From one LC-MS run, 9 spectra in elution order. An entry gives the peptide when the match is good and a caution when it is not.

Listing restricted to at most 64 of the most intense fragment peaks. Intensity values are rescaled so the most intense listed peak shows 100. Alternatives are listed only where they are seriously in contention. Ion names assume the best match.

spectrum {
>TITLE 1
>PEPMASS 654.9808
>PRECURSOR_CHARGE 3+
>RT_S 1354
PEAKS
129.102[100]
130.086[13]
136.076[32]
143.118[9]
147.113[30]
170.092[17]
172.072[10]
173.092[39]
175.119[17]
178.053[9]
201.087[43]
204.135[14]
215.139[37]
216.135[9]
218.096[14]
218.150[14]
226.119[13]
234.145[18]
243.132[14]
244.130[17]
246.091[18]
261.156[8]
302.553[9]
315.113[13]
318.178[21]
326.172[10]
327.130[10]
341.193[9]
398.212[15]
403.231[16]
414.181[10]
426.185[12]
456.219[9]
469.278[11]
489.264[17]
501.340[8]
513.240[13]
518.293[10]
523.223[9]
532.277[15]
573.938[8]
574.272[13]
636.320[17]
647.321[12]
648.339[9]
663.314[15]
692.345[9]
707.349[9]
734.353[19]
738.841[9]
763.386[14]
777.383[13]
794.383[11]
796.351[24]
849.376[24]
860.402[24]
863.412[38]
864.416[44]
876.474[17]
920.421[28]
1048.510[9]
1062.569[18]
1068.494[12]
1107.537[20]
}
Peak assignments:
129.102: y1-H2O
130.086: y1-NH3
147.113: y1
215.139: a2
218.150: y2
243.132: b2
403.231: y4
532.277: y5
573.938: y16^3+
574.272: y16^3+ iso1
663.314: y6
734.353: y7
738.841: y14^2+
796.351: y15^2+
849.376: y8
860.402: y16^2+
920.421: y9
1048.510: y10
Proposed peptides:
1. LEKDNAQDKADAMEGQAK selected as M+1 - firm

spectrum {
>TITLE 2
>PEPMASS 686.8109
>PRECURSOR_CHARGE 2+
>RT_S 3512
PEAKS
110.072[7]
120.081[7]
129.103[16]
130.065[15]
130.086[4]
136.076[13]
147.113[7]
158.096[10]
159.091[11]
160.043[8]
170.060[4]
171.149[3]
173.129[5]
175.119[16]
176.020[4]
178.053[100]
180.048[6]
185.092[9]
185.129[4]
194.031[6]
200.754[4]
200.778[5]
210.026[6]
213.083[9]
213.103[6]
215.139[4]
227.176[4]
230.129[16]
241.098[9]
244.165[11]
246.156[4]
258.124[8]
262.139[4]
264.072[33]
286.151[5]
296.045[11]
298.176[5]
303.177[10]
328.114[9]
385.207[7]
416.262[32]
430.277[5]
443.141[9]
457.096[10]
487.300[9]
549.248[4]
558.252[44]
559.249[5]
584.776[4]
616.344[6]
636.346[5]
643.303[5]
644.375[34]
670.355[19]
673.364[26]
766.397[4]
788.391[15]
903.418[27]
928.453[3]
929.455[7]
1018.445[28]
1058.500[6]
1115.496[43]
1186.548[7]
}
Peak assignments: no ion series assigned
Proposed peptides: no confident match

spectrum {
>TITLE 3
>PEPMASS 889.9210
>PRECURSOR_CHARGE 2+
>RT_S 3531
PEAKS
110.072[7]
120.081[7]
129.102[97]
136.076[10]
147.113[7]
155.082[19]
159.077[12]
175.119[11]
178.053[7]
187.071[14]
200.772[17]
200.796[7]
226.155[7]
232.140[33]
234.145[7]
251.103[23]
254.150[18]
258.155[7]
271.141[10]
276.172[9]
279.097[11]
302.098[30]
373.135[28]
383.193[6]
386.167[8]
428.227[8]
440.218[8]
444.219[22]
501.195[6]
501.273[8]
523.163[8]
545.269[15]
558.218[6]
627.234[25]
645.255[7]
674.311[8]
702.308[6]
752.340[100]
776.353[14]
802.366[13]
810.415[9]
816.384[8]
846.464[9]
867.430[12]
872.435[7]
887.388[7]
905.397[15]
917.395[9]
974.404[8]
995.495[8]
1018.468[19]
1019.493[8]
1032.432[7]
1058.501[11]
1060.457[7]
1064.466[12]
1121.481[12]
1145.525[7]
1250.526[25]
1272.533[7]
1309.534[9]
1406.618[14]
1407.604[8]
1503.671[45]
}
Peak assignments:
120.081: imm(F)
175.119: y1
232.140: y2
254.150: internal PGV
276.172: b2
373.135: internal DQE
444.219: y4
545.269: y5
674.311: y6
702.308: internal PGVE[Carbamidomethyl]FD
752.340: y13^2+
802.366: y7
816.384: y14^2+
917.395: y8
1064.466: y9
1250.526: y10
1406.618: y12
1503.671: y13
Proposed peptides:
1. FKPGVE[Carbamidomethyl]FDQETPDGR - tentative
2. FKPGVEFD[Carbamidomethyl]QETPDGR - speculative

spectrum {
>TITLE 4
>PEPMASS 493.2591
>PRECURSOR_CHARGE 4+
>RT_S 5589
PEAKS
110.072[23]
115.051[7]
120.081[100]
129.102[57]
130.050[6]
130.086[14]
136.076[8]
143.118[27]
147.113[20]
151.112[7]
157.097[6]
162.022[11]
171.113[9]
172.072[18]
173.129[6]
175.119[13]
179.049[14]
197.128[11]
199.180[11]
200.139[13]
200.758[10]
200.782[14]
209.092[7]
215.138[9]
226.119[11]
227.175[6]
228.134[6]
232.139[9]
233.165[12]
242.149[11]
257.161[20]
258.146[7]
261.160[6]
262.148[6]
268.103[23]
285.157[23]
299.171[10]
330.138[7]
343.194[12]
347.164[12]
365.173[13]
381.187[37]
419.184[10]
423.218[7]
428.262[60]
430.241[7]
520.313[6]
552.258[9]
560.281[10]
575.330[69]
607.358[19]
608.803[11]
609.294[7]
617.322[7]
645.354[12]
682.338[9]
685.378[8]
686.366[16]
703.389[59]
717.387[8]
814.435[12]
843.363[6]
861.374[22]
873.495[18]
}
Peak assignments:
110.072: imm(H)
120.081: imm(F)
129.102: y1-H2O
130.086: y1-NH3
147.113: y1
258.146: y2-H2O
268.103: b2
381.187: b3
423.218: y3
552.258: y9^2+
560.281: y4
575.330: b10-NH3^2+
607.358: b5
608.803: y10^2+
682.338: y11^2+
843.363: y7-H2O
861.374: y7
Proposed peptides:
1. [Carbamyl]-SHLLLFLNKGEDHFEK - good

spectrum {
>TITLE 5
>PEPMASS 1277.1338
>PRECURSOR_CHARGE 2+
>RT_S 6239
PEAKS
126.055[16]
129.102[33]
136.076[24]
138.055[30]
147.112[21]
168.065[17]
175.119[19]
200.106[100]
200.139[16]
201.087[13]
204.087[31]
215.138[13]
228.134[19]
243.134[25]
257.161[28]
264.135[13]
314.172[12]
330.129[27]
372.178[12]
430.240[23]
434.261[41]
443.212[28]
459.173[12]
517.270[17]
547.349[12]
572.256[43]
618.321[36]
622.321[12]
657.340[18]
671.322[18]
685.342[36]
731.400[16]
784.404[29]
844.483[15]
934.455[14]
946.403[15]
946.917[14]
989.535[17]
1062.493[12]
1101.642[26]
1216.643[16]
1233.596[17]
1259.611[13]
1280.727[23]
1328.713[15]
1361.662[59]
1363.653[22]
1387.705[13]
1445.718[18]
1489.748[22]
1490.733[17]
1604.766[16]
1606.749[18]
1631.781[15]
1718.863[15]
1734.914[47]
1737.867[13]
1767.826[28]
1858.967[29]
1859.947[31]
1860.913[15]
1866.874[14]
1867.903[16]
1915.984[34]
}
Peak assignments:
129.102: y1-H2O
136.076: imm(Y)
147.112: y1
215.138: a2
243.134: b2
314.172: b3
330.129: internal EAE
372.178: internal EEI
434.261: y4
443.212: b4
459.173: internal EAEE
547.349: y5
572.256: b5
657.340: a6
685.342: b6
784.404: b7
946.403: b16^2+
989.535: y9
1062.493: b9
1361.662: y12
1489.748: y13
1604.766: y14
1767.826: y15
Proposed peptides:
1. LEAEEIVYDKPC[Carbamidomethyl]DAEELISTVK selected as M+2 - firm

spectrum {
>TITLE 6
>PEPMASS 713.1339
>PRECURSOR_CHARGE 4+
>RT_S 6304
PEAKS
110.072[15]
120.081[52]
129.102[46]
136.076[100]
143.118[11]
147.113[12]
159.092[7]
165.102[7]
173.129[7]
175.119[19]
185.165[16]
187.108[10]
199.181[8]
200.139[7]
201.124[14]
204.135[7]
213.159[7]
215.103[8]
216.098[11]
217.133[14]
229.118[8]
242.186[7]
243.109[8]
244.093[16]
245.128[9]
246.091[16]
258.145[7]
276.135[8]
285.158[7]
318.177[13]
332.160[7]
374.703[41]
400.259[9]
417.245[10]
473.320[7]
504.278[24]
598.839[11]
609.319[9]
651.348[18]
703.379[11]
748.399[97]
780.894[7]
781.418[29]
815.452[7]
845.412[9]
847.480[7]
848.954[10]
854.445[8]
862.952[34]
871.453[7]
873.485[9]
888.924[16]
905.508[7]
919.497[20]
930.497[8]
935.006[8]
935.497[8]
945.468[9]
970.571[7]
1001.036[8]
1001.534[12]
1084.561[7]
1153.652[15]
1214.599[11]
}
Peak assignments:
110.072: imm(H)
120.081: imm(F)
129.102: y1-H2O
136.076: imm(Y)
147.113: y1
187.108: internal SV
201.124: internal LD-CO
216.098: internal DQ-CO
217.133: internal PF-CO
229.118: internal LD
242.186: b2
244.093: internal DQ
245.128: internal PF
285.158: internal NGI
318.177: y3
332.160: internal PFS
374.703: y7^2+
417.245: y4
504.278: y5
651.348: y6
748.399: y7
781.418: b14^2+
854.445: b15-NH3^2+
862.952: b15^2+
919.497: b16^2+
1001.036: b17^2+
1001.534: b17^2+ iso1
Proposed peptides:
1. IKNGILDQATIHEQYLYVPFSVGNK selected as M+2 - good

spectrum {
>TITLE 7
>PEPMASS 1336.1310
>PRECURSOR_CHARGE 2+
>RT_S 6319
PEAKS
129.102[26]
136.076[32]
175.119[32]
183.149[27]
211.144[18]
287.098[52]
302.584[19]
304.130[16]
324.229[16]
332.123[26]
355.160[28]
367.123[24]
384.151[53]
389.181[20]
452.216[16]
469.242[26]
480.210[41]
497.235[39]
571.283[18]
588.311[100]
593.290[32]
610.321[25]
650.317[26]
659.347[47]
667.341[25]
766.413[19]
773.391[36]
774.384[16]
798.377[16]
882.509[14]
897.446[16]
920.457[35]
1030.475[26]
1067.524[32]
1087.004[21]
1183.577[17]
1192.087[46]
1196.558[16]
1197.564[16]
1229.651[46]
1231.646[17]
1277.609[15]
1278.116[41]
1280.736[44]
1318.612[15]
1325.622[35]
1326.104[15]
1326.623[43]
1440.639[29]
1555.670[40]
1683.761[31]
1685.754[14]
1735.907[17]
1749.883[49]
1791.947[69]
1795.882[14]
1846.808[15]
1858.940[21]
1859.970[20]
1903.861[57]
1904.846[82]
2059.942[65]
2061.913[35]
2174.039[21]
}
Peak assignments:
136.076: imm(Y)
175.119: y1
183.149: internal PL-CO
211.144: internal PL
287.098: b3
324.229: internal PLL
367.123: b4-NH3
384.151: b4
469.242: a5
480.210: b5-NH3
497.235: b5
571.283: y5-NH3
588.311: y5
593.290: b6-NH3
610.321: b6
650.317: b7-NH3
659.347: y6
667.341: b7
766.413: b8
773.391: y7
920.457: y8
1030.475: y18^2+
1067.524: y9
1087.004: y19^2+
1183.577: y21-NH3^2+
1192.087: y21^2+
1196.558: y10
1197.564: y10 iso1
1277.609: y23^2+
1278.116: y23^2+ iso1
1325.622: y11
1326.623: precursor-NH3^2+
1440.639: y12
1555.670: y13
1683.761: y14
1846.808: y15
1903.861: y16
2059.942: y18
Proposed peptides:
1. DGNPLLGVGYKDDEEFFNAPTSQR selected as M+2 - firm

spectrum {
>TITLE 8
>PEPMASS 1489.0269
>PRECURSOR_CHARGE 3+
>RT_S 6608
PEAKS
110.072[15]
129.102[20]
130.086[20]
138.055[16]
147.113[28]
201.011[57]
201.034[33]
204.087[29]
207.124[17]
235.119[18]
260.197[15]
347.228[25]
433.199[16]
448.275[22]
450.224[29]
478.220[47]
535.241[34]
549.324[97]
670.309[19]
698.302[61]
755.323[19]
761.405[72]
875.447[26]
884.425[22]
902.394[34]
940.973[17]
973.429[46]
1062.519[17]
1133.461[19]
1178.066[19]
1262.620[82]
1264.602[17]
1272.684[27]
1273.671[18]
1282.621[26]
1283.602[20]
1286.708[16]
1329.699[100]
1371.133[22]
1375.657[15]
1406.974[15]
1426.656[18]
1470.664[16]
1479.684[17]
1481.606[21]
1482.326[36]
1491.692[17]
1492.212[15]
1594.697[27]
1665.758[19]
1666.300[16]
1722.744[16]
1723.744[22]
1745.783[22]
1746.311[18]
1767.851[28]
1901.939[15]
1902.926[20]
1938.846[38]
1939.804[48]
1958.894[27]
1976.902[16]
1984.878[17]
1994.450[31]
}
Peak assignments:
110.072: imm(H)
129.102: y1-H2O
130.086: y1-NH3
147.113: y1
207.124: internal PH-CO
235.119: internal PH
260.197: y2
347.228: y3
448.275: y4
450.224: a4
478.220: b4
535.241: b5
549.324: y5
670.309: a6
698.302: b6
755.323: b7
761.405: y7
875.447: y8
884.425: y15^2+
902.394: b8
940.973: y16^2+
973.429: b9
1062.519: y18^2+
1133.461: b10
1262.620: y22^2+
1282.621: y11
1481.606: b14
1482.326: precursor-NH3^3+
1594.697: b15
1722.744: b16
1723.744: b16 iso1
1767.851: y15
Proposed peptides:
1. WGPHGYGFAC[Carbamidomethyl]GSGFLQTDGLTENEISQNRPFYNPDTTSIK selected as M+3 - firm

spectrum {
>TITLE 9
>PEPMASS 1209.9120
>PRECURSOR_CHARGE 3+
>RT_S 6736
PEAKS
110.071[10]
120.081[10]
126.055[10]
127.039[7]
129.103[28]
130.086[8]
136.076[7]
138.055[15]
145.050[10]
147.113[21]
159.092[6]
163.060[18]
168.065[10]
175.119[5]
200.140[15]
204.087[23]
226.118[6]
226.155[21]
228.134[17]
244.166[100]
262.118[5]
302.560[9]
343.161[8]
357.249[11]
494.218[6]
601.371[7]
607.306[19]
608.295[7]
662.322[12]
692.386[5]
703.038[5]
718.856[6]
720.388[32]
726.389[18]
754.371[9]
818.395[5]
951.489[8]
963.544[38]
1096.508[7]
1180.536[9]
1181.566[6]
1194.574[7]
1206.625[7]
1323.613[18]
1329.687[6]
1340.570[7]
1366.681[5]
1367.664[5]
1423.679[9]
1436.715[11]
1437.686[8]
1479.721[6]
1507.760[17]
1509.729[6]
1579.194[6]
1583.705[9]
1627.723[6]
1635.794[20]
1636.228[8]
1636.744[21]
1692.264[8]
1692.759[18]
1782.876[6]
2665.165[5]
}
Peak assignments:
110.071: imm(H)
120.081: imm(F)
129.103: y1-H2O
130.086: y1-NH3
147.113: y1
159.092: imm(W)
200.140: a2
226.118: internal PQ
226.155: y2-H2O
228.134: b2
244.166: y2
262.118: internal FN
343.161: b3
357.249: y3
494.218: internal PQHM
601.371: y5
662.322: b12^2+
718.856: b13^2+
720.388: internal PQHMLI
726.389: b6
754.371: b14^2+
818.395: b15^2+
951.489: b8
963.544: y8
1194.574: b11
1206.625: y10
1323.613: b12
1366.681: y11
1423.679: y12
1436.715: b13
1507.760: b14
1579.194: b27^2+
1583.705: y13
1635.794: b15
1692.264: b29^2+
1692.759: b29^2+ iso1
1782.876: b16
Proposed peptides:
1. NLDLNRPQGGEELAQFNFC[Carbamidomethyl]GC[Carbamidomethyl]GWPQHMLIPK selected as M+1 - good

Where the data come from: The biological material was derived from Tenebrio molitor. Conditions of this sample: material: ovary; time: 1 days post-eclosion. Enzymatic digestion was performed using trypsin. The instrument in this experiment was Q Exactive HF; ions were fragmented by HCD.